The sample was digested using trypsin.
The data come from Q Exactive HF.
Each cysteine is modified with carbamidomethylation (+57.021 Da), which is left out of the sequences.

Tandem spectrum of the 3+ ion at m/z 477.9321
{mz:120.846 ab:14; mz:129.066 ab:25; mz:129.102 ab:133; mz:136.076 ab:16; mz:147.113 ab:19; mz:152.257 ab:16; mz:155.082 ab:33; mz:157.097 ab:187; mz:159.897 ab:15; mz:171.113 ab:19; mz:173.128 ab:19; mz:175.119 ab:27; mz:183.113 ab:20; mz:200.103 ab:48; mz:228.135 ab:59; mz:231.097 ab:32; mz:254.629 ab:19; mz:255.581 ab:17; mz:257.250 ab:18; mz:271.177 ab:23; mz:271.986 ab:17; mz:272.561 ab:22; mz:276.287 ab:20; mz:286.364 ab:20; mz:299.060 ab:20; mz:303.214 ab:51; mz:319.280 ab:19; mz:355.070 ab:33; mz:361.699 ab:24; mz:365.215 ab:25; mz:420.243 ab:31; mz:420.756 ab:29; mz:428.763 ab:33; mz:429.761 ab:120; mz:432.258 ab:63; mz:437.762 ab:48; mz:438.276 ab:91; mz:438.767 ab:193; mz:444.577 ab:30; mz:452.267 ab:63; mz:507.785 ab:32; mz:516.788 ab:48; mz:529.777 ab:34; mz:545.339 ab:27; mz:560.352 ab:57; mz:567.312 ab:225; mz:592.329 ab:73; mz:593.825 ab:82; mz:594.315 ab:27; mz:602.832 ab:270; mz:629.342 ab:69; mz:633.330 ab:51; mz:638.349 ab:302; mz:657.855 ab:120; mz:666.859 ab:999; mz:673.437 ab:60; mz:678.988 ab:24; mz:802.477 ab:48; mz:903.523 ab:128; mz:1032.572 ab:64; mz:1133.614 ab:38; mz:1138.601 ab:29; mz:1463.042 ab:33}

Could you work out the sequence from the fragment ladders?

Given a precursor m/z of 477.9321 and a charge of 3+, the neutral mass equals 1430.774 Da.

In the y series, reading runs from the C-terminus and begins at water plus a proton (19.018):
y1 147.113: +128.095 = K
y2 303.214: +156.101 = R
y3 432.258: +129.044 = E
y4 560.352: +128.094 = K
y5 673.437: +113.085 = L/I
y6 802.477: +129.040 = E
y7 903.523: +101.046 = T
y8 1032.572: +129.049 = E
y9 1133.614: +101.042 = T
MH+ - last y ion: 298.17 = a gap, left open

b series, N-terminal residue first, counted from a proton (1.007):
b(n) 157.097: +156.090 = a gap consistent with R, or G + V
b(n) 228.135: +71.038 = A

Across the two ladders, b 228.135 to the complement of y 1133.614: 71.04 = A

Sequence with mass gaps: <156.090>AATETELKERK. L stands for leucine or isoleucine, which have the same mass.

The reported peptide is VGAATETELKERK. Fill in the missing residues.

VG weighs 156.090, for the gap of 156.090.
Peptide mass: 1430.773 Da (calculated).

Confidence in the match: confident
Annotation:
147.113	y1
303.214	y2
432.258	y3
560.352	y4
673.437	y5
802.477	y6
903.523	y7
452.267	y7++
1032.572	y8
516.788	y8++
1133.614	y9
567.312	y9++
602.832	y10++
638.349	y11++
666.859	y12++
157.097	b2
228.135	b3
507.785	y8-H2O++
593.825	y10-H2O++
594.315	y10-NH3++
629.342	y11-H2O++
657.855	y12-H2O++
129.102	a2
129.066	int GA
200.103	int GAA
231.097	int TE